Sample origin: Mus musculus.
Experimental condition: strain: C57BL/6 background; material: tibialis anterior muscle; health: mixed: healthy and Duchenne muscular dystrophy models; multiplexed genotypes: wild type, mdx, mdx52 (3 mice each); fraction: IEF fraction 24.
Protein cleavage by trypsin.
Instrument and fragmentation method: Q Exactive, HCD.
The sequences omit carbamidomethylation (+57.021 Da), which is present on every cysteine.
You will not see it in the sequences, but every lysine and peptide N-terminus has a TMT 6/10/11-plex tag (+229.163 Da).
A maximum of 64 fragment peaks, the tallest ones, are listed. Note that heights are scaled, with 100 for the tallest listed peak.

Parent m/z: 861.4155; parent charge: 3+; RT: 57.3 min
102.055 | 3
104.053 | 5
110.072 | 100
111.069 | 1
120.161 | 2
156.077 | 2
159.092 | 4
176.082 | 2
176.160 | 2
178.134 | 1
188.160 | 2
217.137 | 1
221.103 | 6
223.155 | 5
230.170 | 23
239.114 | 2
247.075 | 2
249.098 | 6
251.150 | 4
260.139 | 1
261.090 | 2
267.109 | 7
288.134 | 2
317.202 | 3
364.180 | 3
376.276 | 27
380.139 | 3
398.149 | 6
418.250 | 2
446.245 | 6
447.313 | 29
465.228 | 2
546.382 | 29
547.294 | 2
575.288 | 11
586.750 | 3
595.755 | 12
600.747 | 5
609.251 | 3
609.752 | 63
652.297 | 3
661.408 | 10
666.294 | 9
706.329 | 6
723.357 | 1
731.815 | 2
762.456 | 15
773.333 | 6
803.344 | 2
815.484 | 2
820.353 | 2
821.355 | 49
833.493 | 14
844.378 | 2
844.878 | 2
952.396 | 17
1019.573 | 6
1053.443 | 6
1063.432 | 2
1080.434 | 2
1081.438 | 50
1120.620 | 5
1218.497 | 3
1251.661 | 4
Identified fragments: immonium E (102.055), immonium M (104.053), immonium H (110.072), immonium W (159.092), int HI-CO (223.155), tag ion (230.170), int EH-CO (239.114), int MD (247.075), int EH-H2O (249.098), int HI (251.150), int TW-CO (260.139), int EM (261.090), int EH (267.109), int TW (288.134), b1 (317.202), y1 (376.276), int MEH-H2O (380.139), int MEH (398.149), a2 (418.250), b2 (446.245), y2 (447.313), y3 (546.382), a3 (547.294), b3 (575.288), b8-H2O++ (600.747), b8++ (609.752), y4 (661.408), b9++ (666.294), b4 (706.329), b10++ (731.815), y5 (762.456), b11-H2O++ (773.333), b5-H2O (803.344), y6-H2O (815.484), b5 (821.355), y6 (833.493), b6 (952.396), y7 (1019.573), a7 (1053.443), b7-H2O (1063.432), b7 (1081.438), y8 (1120.620), b8 (1218.497), y9 (1251.661)
Peptide call: SEEMDMEHIMTWATDVAK [confident]
Mods: only the fixed ones
Theoretical neutral mass: 2581.2268 Da
Explained intensity: 91%
Cleavages seen: 17 of 17
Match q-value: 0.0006
Source protein: Mitogen-activated protein kinase kinase kinase 20 (Map3k20, Q9ESL4)
Protein positions: 99-116
Species: Mus musculus
Precursor neutral mass: 2581.225 Da
Residues whose order the peaks leave open: none